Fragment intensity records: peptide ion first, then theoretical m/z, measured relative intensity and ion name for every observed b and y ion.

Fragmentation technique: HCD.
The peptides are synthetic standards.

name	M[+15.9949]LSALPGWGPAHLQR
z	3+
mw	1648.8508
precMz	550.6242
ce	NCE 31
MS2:
175.119;15 y1
261.127;18 b2
303.178;2 y2
348.159;3 b3
361.209;8 y6^2
389.720;10 y7^2
416.262;4 y3
419.196;3 b4
482.759;12 y8^2
511.270;9 y9^2
532.280;8 b5
553.320;4 y4
559.796;100 y10^2
616.338;9 y11^2
695.373;15 y13^2
721.410;18 y6
778.432;25 y7
1021.533;4 y9
1118.585;16 y10
END

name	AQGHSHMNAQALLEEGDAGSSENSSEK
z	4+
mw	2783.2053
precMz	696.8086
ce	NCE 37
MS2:
147.113;9 y1
200.103;8 b2
257.124;4 b3
276.155;2 y2
363.187;8 y3
394.183;1 b4
432.182;10 b8^2
434.188;1 y8^2
450.219;11 y4
467.701;15 b9^2
481.215;2 b5
531.730;52 b10^2
564.262;11 y5
567.249;100 b11^2
618.274;4 b6
623.791;28 b12^2
680.333;8 b13^2
693.305;10 y6
744.854;3 b14^2
749.315;3 b7
780.337;18 y7
863.358;5 b8
867.369;14 y8
895.400;2 b17^2
924.391;31 y9
934.395;10 b9
995.428;6 y10
1062.453;6 b10
1133.490;7 b11
1167.476;2 y12
1246.575;5 b12
1359.659;2 b13
END

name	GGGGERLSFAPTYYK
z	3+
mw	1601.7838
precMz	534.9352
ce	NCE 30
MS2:
115.050;17 b2
147.113;23 y1
172.072;6 b3
310.176;16 y2
336.174;57 y5^2
357.680;2 b8^2
371.692;5 y6^2
431.214;5 b9^2
466.733;3 b10^2
473.239;16 y3
514.237;8 b6
574.287;21 y4
623.335;6 y10^2
627.321;7 b7
671.340;100 y5
687.856;9 y11^2
716.367;20 y12^2
742.377;19 y6
744.878;60 y13^2
861.421;24 b9
889.445;8 y7
932.458;17 b10
976.477;4 y8
END

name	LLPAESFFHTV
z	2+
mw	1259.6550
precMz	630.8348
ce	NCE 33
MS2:
110.071;27 Imm-H
118.086;1 y1
219.134;20 y2
227.175;23 b2
324.228;2 b3
356.193;41 y3
503.261;12 y4
517.751;100 y9^2
574.293;2 y10^2
650.330;10 y5
737.362;26 y6
866.404;48 y7
937.441;61 y8
1034.494;65 y9
END

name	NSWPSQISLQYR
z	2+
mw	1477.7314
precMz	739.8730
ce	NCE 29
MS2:
175.119;2 y1
202.082;7 b2
338.182;2 y2
388.162;21 b3
466.241;3 y3
546.296;20 y9^2
579.325;2 y4
639.336;12 y10^2
666.357;14 y5
779.441;8 y6
907.500;5 y7
994.532;10 y8
1091.584;100 y9
1277.664;2 y10
END

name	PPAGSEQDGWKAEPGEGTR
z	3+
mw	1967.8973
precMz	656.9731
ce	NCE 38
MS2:
175.119;7 y1
195.113;5 b2
266.150;4 b3
276.167;1 y2
308.656;4 y6^2
323.171;3 b4
333.188;17 y3
410.203;3 b5
462.231;2 y4
472.743;5 y9^2
519.252;9 y5
539.246;6 b6
594.294;2 y11^2
612.786;4 b12^2
616.305;100 y6
651.807;1 y12^2
667.305;7 b7
677.307;1 b13^2
715.837;2 y13^2
745.348;21 y7
780.358;2 y14^2
782.332;12 b8
816.385;57 y8
823.874;2 y15^2
839.353;5 b9
852.385;8 y16^2
887.903;9 y17^2
936.430;5 y18^2
944.480;21 y9
1025.432;5 b10
1130.559;3 y10
1153.527;1 b11
1187.580;8 y11
1302.607;5 y12
1430.666;1 y13
END

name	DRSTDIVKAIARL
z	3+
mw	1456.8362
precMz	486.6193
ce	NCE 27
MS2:
132.102;5 y1
272.135;1 b2
272.184;1 y5^2
288.125;1 b5^2
288.203;1 y2
336.232;43 y6^2
344.667;2 b6^2
359.240;14 y3
385.766;12 y7^2
394.201;1 b7^2
442.308;35 y8^2
458.248;2 b8^2
460.215;3 b4
472.324;35 y4
493.767;21 b9^2
543.361;100 y5
550.309;3 b10^2
575.242;57 b5
593.861;4 y11^2
671.456;46 y6
688.326;53 b6
770.525;6 y7
787.394;57 b7
915.489;3 b8
END

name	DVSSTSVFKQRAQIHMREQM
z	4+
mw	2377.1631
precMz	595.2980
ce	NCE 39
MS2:
150.058;29 y1
215.103;39 b2
302.135;4 b3
416.184;6 y6^2
519.270;4 y12^3
563.261;11 y4
568.292;9 y13^3
601.315;10 y14^3
630.326;13 y15^3
650.324;7 y10^2
664.008;9 y16^3
693.019;12 y17^3
694.301;14 y5
714.353;30 y11^2
722.030;18 y18^3
778.401;56 y12^2
831.360;17 y6
851.935;100 y13^2
901.469;35 y14^2
944.444;8 y7
944.985;39 y15^2
995.509;20 y16^2
1143.540;5 y9
END

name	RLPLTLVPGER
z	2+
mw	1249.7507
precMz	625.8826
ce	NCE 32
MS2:
175.119;100 y1
270.192;30 b2
304.162;1 y2
397.268;2 b7^2
458.236;41 y4
480.329;4 b4
491.290;14 y9^2
547.832;3 y10^2
557.304;11 y5
581.377;9 b5
670.388;11 y6
694.461;25 b6
771.436;23 y7
793.529;80 b7
884.520;8 y8
947.604;4 b9
981.573;100 y9
1076.646;52 b10
1094.657;55 y10
END

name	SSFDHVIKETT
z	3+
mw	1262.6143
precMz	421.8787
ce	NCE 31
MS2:
120.066;95 y1
175.071;75 b2
221.113;71 y2
287.616;5 b5^2
345.705;10 y6^2
414.235;100 y7^2
471.748;54 y8^2
478.251;65 y4
545.282;59 y9^2
574.226;12 b5
588.798;33 y10^2
591.335;72 y5
673.294;9 b6
690.403;45 y6
827.462;24 y7
942.489;9 y8
END

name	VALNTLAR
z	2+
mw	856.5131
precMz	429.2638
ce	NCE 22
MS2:
171.113;73 b2
175.119;3 y1
230.648;1 y4^2
246.156;7 y2
284.197;12 b3
287.669;1 y5^2
344.211;26 y6^2
359.240;11 y3
379.730;6 y7^2
398.240;4 b4
460.288;25 y4
499.287;2 b5
574.331;66 y5
612.372;1 b6
683.409;1 b7
687.415;100 y6
758.452;39 y7
END

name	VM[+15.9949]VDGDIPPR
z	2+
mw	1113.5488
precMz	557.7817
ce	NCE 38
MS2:
175.119;21 y1
247.111;47 b2
272.172;10 y2
346.180;3 b3
369.224;58 y3
461.206;1 b4
482.309;100 y4
597.336;3 y5
654.357;40 y6
769.384;42 y7
868.452;55 y8
1015.488;1 y9
END